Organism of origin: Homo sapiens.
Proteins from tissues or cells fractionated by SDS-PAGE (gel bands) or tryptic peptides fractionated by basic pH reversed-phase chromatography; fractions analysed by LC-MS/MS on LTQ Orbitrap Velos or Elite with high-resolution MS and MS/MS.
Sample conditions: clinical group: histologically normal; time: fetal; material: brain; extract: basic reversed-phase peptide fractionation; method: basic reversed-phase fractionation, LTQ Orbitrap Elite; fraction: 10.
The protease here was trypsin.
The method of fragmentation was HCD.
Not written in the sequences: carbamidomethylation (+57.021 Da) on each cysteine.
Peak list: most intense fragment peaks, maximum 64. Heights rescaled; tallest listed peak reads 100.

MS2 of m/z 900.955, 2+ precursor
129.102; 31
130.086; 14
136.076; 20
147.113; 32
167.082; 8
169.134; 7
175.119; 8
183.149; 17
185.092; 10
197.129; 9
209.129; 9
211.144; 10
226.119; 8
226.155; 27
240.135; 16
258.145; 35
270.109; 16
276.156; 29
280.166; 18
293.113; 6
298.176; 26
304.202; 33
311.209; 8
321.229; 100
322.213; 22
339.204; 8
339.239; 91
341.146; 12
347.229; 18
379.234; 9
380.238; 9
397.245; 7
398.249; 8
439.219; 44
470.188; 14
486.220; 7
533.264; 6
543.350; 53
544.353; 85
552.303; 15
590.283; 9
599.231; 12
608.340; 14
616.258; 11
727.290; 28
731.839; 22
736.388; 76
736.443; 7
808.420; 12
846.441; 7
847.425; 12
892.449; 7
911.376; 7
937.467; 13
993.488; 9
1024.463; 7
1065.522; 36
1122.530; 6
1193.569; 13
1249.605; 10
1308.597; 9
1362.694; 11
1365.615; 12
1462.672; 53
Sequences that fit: {"KPLPGN[+0.9840]AEEQPSLYEK": "99%"}
Chemical formula: C80H125N19O28 | Calculated monoisotopic mass: 1799.8941 Da | Bond coverage: 13 of 15 | Taxon: Homo sapiens | Residues the ladder does not order: K1-P2, P11-S12
Peak labels: 129.10 y1-H2O | 130.09 y1-NH3 | 136.08 Y immonium | 147.11 y1 | 167.08 internal PS-H2O | 183.15 internal PL-CO | 185.09 internal PS | 209.13 b2-NH3 | 211.14 internal PL | 226.12 internal QP | 226.16 b2 | 258.15 y2-H2O | 270.11 internal PGN[+0.9840] | 276.16 y2 | 280.17 internal PSL-H2O | 293.11 internal YE | 298.18 internal PSL | 321.23 b3-H2O | 322.21 b3-NH3 | 339.24 b3 | 341.15 internal PGN[+0.9840]A | 439.22 y3 | 470.19 internal PGN[+0.9840]AE | 533.26 b10++ | 552.30 y4 | 590.28 internal PSLYE | 599.23 internal PGN[+0.9840]AEE | 608.34 b6 | 731.84 y13++ | 736.39 y6 | 808.42 b8 | 846.44 y7-H2O | 847.43 y7-NH3 | 892.45 parent-NH3++ | 937.47 b9 | 993.49 y8 | 1065.52 b10 | 1122.53 y9 | 1193.57 y10 | 1249.61 b12 | 1308.60 y11 | 1362.69 b13 | 1365.62 y12 | 1462.67 y13